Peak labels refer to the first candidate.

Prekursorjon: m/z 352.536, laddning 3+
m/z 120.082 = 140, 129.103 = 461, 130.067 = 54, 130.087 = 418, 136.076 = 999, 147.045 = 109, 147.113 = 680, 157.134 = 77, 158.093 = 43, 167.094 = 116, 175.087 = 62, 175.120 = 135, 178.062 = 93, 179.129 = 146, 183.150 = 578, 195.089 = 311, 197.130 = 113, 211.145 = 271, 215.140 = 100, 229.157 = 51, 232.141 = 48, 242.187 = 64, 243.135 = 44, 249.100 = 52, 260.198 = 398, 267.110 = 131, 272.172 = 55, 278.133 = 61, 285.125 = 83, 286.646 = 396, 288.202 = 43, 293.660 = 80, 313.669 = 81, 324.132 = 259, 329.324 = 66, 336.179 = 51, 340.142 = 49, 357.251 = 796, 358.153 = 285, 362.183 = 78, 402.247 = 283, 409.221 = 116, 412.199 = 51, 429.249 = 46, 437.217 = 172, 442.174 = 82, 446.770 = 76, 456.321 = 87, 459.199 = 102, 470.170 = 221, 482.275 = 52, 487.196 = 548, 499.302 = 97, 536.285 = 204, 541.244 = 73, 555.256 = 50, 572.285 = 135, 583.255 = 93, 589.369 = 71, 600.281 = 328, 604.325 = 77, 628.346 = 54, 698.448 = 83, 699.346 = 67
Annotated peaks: y1 +K 147.113, y2 +L 260.198, y3 +P 357.251, y3++ 179.129, y4 +V 456.321, y6 +EI 698.448, y8++ +GH 446.770, b3 +YGH 358.153, b4 +E 487.196, b5 +I 600.281, b6 +V 699.346, y1-H2O 129.103, y1-NH3 130.087, y2-H2O 242.187, b3-H2O 340.142, a4 459.199, a5 572.285, internal GH-CO 167.094, internal PL-CO 183.150, internal GH 195.089, internal VP 197.130, internal PL 211.145, internal EI-CO 215.140, internal EI 243.135, internal HE-H2O 249.100, internal HE 267.110, internal GHE 324.132, internal GHEI 437.217, immonium Y 136.076
Peptide call: YGHEIVPLK 99%
Modified residues: none | Calculated monoisotopic mass: 1054.5811 Da | Backbone bonds with an ion: 7 of 8 | Stretches of unproven order: G2-H3

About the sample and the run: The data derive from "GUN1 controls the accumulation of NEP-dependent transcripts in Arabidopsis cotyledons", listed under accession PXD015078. The sample is from Arabidopsis thaliana. Sample details: strain: Col-0; genotype: wild type; material: seedlings (cotyledons); treatment: lincomycin; time: 6 days after sowing; extract: soluble protein fraction. The digest was prepared with trypsin. The data come from Q Exactive.